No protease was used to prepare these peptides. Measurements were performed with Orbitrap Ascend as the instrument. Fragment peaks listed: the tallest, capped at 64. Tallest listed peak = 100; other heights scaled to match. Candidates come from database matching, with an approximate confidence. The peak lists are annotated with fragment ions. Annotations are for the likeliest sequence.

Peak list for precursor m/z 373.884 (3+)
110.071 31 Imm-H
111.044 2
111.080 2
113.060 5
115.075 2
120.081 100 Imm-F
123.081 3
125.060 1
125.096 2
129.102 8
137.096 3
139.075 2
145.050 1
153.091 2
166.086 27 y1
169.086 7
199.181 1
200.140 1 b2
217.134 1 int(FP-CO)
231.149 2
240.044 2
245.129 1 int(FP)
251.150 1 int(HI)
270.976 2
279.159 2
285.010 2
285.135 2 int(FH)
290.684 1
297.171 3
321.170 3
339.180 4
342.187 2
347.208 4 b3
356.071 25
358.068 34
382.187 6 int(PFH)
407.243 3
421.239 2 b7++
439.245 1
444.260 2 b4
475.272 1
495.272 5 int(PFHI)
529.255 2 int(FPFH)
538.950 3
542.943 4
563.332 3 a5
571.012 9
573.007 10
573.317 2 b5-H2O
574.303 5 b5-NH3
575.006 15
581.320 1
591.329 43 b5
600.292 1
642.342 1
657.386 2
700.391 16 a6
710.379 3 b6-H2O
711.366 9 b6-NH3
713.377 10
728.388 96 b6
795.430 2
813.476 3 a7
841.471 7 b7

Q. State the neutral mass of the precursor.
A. Neutral mass: 1118.630 Da; formula: (m/z − 1.00728) × 3.

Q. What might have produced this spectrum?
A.
1) KAFPFHIIF, probability 99%